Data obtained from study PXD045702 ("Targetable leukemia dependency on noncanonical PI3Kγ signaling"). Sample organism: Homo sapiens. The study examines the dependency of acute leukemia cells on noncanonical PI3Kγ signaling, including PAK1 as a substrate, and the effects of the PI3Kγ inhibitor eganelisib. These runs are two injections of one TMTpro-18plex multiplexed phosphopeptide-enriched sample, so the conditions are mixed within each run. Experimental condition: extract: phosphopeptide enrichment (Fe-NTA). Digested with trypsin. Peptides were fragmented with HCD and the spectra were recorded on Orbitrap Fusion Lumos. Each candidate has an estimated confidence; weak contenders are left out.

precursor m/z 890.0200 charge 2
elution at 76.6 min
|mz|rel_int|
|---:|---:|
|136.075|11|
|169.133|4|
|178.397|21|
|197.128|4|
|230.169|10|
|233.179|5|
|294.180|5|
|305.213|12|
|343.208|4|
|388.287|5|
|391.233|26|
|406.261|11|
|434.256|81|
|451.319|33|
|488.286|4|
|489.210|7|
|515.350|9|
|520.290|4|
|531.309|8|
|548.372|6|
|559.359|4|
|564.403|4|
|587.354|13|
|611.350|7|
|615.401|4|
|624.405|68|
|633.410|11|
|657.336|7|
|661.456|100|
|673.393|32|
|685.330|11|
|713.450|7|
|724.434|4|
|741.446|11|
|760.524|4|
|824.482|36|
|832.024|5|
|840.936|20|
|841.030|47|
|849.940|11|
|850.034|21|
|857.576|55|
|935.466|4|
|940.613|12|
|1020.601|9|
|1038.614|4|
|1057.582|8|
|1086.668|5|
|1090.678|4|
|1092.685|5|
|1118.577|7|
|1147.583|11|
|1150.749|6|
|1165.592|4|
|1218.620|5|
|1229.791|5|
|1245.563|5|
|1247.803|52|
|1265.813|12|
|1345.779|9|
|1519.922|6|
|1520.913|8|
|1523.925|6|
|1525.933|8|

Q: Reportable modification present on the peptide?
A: Yes; a TMTpro tag on the N-terminus, phosphorylation on T5 and a TMTpro tag on K10.

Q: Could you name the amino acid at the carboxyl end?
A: It is lysine (K).

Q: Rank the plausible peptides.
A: [TMTpro]-EPPLT[Phospho]PVPLK[TMTpro] (prob. 99%)

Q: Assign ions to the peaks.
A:
mz,ion
169.133,internal PV-CO
197.128,internal PV
294.180,internal PVP
305.213,intact tag
406.261,a1
434.256,b1
451.319,y1
489.210,internal PPLT[Phospho]
531.309,b2
564.403,y2
624.405,y9-H3PO4 2+
661.456,y3
673.393,y9 2+
685.330,internal PPLT[Phospho]PV
713.450,a4
741.446,b4
760.524,y4
824.482,b5-H3PO4
841.030,parent-H3PO4 2+
857.576,y5
940.613,y6-H3PO4
1020.601,b7-H3PO4
1118.577,b7
1150.749,y8-H3PO4
1247.803,y9-H3PO4
1345.779,y9

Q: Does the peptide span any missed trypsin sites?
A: None.

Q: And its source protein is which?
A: DNA polymerase alpha catalytic subunit (POLA1, P09884), residues 215 to 224.